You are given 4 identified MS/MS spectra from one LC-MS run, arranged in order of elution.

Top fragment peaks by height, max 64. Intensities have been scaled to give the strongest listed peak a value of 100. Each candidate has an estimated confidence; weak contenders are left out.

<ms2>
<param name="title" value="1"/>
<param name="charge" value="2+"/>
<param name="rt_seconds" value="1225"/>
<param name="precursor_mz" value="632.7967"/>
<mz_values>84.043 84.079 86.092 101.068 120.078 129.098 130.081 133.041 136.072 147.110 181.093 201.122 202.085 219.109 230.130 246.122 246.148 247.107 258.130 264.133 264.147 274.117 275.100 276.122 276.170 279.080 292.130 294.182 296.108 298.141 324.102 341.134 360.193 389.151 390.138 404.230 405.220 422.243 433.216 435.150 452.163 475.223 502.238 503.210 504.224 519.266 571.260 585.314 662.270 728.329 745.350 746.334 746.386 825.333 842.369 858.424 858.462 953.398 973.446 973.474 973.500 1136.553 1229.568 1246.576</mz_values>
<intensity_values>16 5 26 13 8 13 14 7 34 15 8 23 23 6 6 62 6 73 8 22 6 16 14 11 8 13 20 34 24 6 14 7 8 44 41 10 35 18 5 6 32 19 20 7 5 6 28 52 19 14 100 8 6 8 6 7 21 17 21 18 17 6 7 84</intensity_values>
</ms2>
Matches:
  QYDIC[Carbamidomethyl]YQFK	very high
Chemical formula: C58H81N13O17S
Peaks accounted for: imm(Q-NH3) 84.043, imm(K-NH3) 84.079, a1 101.068, imm(F) 120.078, y1-NH3 130.081, imm(C(cam)) 133.041, y1 147.110, a2 264.133, b2-H2O 274.117, b2-NH3 275.100, y2-H2O 276.170, b2 292.130, y2 294.182, internal C[Carbamidomethyl]Y-CO 296.108, internal C[Carbamidomethyl]Y 324.102, b3-H2O 389.151, b3-NH3 390.138, y3-H2O 404.230, y3-NH3 405.220, y3 422.243, internal C[Carbamidomethyl]YQ 452.163, b4-H2O 502.238, b4-NH3 503.210, y4 585.314, b5-H2O 662.270, y5-NH3 728.329, y5 745.350, b6-H2O 825.333, y6 858.424, b7-H2O 953.398, y7 973.446, y8 1136.553

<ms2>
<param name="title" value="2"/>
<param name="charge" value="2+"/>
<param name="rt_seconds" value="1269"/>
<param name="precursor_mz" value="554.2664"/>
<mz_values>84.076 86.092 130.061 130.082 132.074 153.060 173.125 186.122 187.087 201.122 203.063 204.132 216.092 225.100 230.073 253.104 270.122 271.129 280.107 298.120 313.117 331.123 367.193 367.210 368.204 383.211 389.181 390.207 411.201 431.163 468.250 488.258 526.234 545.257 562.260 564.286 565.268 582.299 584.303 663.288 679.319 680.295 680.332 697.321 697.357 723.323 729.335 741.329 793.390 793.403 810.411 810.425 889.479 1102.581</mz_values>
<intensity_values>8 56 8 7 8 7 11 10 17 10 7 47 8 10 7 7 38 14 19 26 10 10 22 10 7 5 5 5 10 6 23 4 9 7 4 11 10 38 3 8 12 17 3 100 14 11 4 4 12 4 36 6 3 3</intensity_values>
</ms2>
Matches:
  [Gln->pyro-Glu]-QWLDNTYGK	very high
Chemical formula: C51H70N12O16
Protein: Tegument antigen (A12_6, A0A922S6Y0)
Position in protein: 435-443
Peaks accounted for: y1-NH3 130.082, y2-H2O 186.122, y2 204.132, a2 270.122, a2 13C 271.129, b2-H2O 280.107, b2 298.120, internal DNT-H2O 313.117, internal DNT 331.123, y3 367.193, a3 383.211, b3 411.201, y4 468.250, b4 526.234, p-H2O^2 545.257, y5-H2O 564.286, y5-NH3 565.268, y5 582.299, y6-H2O 679.319, y6-NH3 680.295, y6-H2O 13C 680.332, y6 697.321, b6-H2O 723.323, b6 741.329, y7-NH3 793.390, y7 810.411

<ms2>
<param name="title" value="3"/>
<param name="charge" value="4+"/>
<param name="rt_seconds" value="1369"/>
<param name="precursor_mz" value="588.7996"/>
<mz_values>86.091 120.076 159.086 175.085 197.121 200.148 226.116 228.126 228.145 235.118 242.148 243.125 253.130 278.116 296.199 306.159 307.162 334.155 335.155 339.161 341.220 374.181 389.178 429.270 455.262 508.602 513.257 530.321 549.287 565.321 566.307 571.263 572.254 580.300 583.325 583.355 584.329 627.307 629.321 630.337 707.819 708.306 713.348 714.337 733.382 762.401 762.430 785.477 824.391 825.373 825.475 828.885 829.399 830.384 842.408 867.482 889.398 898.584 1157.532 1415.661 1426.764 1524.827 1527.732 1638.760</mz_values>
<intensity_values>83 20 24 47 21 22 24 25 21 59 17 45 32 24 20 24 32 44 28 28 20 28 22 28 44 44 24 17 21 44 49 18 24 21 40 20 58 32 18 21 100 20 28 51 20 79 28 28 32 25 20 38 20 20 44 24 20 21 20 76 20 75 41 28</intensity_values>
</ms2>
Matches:
  QVINQIELPQYHFNDHNDK	high
Chemical formula: C104H154N30O33
Peaks accounted for: a2 200.148, b2 228.126, b3 341.220, b4 455.262, y4 513.257, b5-H2O 565.321, b5-NH3 566.307, b5 583.325, y11^2 707.819, b7 825.475, y13^2 828.885, y13^2 13C 829.399, y7 889.398, y12 1527.732, y13-H2O 1638.760

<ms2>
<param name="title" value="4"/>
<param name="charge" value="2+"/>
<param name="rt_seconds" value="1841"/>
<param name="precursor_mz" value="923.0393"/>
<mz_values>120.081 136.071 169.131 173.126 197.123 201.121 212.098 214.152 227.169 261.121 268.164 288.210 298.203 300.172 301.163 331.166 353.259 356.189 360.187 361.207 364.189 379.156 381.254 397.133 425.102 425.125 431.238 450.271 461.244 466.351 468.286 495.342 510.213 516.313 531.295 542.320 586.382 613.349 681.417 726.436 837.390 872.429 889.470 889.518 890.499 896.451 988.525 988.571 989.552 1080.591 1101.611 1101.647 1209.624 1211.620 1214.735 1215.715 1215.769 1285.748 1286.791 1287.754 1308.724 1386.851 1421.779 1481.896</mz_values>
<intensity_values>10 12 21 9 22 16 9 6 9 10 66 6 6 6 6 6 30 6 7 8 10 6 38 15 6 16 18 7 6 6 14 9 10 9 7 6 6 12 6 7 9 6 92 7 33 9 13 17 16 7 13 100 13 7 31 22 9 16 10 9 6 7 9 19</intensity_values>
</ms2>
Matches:
  SIYPVAIIVPNFNELR	very high
Chemical formula: C87H137N21O23
Peaks accounted for: imm(F) 120.081, a2 173.126, b2 201.121, internal PVA 268.164, y2 288.210, b3 364.189, internal PVAI 381.254, internal YPVA 431.238, b4 461.244, y4 531.295, y9-H2O^2 542.320, b6-H2O 613.349, b7-H2O 726.436, y7-NH3 872.429, y7 889.470, y8 988.525, y9 1101.611, y10 1214.735, y11 1285.748, y13 1481.896

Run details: Species sampled: Schistosoma haematobium. The sample: run type: fraction series; strain: Egyptian strain; extract: OFFGEL fraction, trypsin digest; fraction: 9. The digest was prepared with trypsin. Data were collected on TripleTOF 5600.